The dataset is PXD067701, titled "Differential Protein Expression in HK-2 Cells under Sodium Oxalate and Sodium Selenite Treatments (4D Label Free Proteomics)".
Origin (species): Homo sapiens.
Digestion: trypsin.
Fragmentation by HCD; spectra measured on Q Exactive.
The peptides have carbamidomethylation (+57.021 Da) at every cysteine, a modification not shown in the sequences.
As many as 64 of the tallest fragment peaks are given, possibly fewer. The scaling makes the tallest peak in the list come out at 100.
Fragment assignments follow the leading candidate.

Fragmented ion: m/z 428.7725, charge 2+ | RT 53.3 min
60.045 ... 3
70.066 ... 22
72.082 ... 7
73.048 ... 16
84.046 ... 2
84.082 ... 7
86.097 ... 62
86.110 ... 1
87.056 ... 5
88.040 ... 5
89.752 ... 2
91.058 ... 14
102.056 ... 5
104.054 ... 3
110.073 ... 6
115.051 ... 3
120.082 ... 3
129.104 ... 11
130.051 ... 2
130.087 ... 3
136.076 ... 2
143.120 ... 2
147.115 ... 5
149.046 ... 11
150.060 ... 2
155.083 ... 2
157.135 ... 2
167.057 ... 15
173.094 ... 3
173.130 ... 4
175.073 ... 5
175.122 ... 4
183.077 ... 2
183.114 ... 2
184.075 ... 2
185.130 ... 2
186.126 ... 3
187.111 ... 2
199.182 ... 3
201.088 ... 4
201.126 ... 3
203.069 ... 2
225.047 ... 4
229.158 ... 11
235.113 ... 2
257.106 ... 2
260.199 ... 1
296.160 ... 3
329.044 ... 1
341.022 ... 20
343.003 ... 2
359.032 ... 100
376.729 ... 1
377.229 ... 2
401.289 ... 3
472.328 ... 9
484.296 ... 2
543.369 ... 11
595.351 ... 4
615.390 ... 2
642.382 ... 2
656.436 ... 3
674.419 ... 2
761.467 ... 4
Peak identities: 175.122 (y1), 401.289 (y3), 472.328 (y4), 543.369 (y5), 656.436 (y6), 201.088 (b2), 183.077 (b2-H2O), 296.160 (b3-H2O), 102.056 (a1), 173.094 (a2), 84.046 (E-H2O immonium), 86.097 (L/I immonium)
Best match: EALAALLR - 70% or another sequence or form - 30%
Neutral mass: 855.530 Da